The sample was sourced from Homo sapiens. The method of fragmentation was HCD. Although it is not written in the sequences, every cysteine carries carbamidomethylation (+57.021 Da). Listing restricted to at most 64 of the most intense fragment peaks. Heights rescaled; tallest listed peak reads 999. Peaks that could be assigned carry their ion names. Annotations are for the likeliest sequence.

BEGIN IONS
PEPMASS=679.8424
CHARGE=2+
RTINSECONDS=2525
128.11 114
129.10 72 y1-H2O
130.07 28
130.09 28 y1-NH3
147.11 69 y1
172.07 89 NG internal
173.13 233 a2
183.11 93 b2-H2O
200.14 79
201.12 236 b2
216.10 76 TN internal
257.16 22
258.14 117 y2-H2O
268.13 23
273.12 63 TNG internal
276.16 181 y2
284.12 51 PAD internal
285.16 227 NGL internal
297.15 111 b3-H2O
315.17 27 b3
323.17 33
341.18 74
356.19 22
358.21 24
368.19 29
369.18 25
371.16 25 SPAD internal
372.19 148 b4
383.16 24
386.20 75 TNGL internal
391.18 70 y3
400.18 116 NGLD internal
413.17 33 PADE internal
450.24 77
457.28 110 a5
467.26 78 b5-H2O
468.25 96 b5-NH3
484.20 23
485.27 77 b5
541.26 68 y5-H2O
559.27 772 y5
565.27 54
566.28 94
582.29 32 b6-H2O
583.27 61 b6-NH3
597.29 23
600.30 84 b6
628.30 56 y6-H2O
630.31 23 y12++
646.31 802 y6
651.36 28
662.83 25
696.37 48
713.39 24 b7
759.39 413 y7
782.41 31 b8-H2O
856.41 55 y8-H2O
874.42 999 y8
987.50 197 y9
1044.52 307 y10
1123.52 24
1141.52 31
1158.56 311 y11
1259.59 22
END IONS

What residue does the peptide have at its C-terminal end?
Lysine, written K.

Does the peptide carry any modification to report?
No, there is none to report.

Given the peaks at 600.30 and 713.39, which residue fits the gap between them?
It works out to 113.09, which fits leucine or isoleucine (L/I) (residue mass 113.08).

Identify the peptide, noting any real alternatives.
VTNGLDLSPADEK [99%]

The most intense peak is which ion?
m/z 874.42 is assigned as y8, that is, the last 8 residues (DLSPADEK), charge 1+.

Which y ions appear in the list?
y1, y2, y3, y5, y6, y7, y8, y9, y10, y11 and y12.